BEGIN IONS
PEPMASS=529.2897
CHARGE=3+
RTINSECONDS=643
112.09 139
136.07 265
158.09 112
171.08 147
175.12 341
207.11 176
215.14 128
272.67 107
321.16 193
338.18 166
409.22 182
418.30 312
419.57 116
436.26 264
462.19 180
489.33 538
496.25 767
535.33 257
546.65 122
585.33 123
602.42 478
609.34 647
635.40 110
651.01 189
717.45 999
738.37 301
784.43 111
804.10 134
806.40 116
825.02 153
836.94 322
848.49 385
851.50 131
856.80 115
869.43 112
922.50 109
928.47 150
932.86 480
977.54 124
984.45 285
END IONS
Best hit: (tmtpro)-LALDMEISAYR
Confidence: near certain, 99%
Mods: a TMTpro tag on the N-terminus
Elemental formula: C64[13C]7H117N15[15N]2O21S
Precursor mass error: -2.1 ppm
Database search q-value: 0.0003
Protein's organism: Homo sapiens
Neutral mass: 1584.847 Da
Interpreted peaks:
m/z 175.12: y1
m/z 338.18: y2
m/z 409.22: y3
m/z 496.25: y4
m/z 609.34: y5
m/z 738.37: y6
m/z 869.43: y7
m/z 984.45: y8
m/z 418.30: b1
m/z 489.33: b2
m/z 602.42: b3
m/z 717.45: b4
m/z 848.49: b5
m/z 977.54: b6
m/z 158.09: y1-NH3
m/z 321.16: y2-NH3
m/z 112.09: imm R-NH3
m/z 136.07: imm Y

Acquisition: organism=Homo sapiens. Sample conditions: run type: fraction series; material: spinal cord tissue; extract: high-pH reversed-phase peptide fraction; fraction: 87. Protein digestion was performed with trypsin. The measurements used Orbitrap Astral as the mass spectrometer and HCD for fragmentation.